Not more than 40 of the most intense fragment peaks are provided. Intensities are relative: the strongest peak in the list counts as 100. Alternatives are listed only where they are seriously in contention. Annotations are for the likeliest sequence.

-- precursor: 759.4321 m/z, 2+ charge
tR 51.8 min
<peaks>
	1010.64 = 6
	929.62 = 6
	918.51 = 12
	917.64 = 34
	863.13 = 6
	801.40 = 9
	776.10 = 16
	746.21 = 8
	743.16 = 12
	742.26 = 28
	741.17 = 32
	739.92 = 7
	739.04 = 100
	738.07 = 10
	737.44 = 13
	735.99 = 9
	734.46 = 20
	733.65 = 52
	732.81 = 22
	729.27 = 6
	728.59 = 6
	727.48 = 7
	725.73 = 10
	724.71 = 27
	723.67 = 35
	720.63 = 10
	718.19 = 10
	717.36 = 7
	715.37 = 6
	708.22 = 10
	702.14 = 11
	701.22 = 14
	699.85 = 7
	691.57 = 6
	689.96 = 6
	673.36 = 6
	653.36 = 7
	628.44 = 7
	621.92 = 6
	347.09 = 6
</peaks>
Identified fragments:
b3 347.09
y11++ 621.92
b6 717.36
y7 801.40
y8 929.62
Rank 1: [Carbamidomethyl]-FAALEKPTTLELK
Reliability: 0.35
Measured neutral mass: 1516.850 Da

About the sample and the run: The protease here was trypsin. Fragmentation by CID. Fragment m/z values are accurate only to about 0.5.